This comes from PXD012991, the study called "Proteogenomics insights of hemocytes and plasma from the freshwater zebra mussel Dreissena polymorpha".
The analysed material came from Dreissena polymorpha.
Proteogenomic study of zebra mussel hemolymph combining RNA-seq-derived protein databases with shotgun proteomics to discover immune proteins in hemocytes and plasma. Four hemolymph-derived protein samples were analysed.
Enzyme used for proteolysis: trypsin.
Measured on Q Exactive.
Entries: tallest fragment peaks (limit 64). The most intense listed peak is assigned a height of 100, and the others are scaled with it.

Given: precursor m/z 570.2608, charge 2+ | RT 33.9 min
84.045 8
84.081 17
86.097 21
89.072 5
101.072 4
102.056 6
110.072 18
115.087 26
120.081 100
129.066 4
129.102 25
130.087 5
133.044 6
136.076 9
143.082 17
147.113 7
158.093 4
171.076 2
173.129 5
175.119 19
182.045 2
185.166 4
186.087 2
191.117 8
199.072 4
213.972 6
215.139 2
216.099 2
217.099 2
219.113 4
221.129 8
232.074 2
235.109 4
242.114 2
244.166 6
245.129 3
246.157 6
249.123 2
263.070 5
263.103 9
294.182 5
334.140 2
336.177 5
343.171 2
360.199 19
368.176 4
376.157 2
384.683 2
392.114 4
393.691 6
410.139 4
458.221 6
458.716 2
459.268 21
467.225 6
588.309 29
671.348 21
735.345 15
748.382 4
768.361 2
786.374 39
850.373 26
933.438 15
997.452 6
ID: AAFDM(+15.99)EVNAR
Est. probability: 99%
PTMs: oxidation on M5
Elemental formula: C47H74N14O17S
Monoisotopic mass: 1138.5077 Da
Error: -0.6 ppm
Share of listed intensity explained: 67%
Cleavages seen: 8 of 9
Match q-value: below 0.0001
Organism: Dreissena polymorpha
Order not shown by the fragments: none
Assignments:
imm. F: 120.08
y7-CH4SO: 786.37
y5: 588.31
y7: 850.37
a2: 115.09
y4: 459.27
y6-CH4SO: 671.35
y3: 360.20
y1: 175.12
b2: 143.08
y8-CH4SO: 933.44
y6: 735.35
internal FD: 263.10
imm. E-H2O: 84.05
internal AF-CO: 191.12
y2: 246.16
imm. E: 102.06
y6-CH4SO^2: 336.18
internal DM(+15.99): 263.07
internal FDM(+15.99): 410.14
y6^2: 368.18
internal FD-CO: 235.11
internal AF: 219.11
internal DM(+15.99)E: 392.11
y1-NH3: 158.09
internal AFD: 334.14
internal NA: 186.09
y3-NH3: 343.17